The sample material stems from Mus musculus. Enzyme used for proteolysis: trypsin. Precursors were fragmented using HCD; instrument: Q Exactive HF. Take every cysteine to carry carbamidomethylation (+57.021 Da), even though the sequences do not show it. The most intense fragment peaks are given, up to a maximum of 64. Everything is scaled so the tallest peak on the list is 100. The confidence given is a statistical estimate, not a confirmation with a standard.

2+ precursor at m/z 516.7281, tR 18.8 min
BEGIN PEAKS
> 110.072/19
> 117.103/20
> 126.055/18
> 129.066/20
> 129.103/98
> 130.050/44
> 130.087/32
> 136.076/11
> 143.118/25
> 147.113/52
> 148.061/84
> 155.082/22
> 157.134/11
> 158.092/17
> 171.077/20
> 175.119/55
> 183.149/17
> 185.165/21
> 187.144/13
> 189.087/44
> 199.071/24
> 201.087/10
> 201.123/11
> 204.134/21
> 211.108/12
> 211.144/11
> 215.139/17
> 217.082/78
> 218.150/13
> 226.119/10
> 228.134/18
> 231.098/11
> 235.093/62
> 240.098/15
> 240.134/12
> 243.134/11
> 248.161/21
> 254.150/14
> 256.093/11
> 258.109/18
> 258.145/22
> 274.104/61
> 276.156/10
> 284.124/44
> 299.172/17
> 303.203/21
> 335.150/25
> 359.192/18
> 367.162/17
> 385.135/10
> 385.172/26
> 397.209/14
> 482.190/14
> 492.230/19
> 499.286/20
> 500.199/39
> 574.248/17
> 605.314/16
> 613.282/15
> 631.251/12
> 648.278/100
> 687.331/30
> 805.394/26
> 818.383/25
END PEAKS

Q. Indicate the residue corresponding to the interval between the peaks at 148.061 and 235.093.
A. The step is 87.032; serine (S) has residue mass 87.032 and matches it.

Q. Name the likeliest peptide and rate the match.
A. LPGETDGQSE (99%)

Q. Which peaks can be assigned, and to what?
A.
* 130.050 = y1-H2O
* 148.061 = y1
* 183.149 = a2
* 211.144 = b2
* 217.082 = y2-H2O
* 235.093 = y2
* 397.209 = b4
* 613.282 = b6
Another precursor seems to contribute: VQAELDETK (2+, m/z 516.77): y1 147.113, b2 228.134, y2 248.161, b3 299.172, y4 492.230, y5 605.314, y7 805.394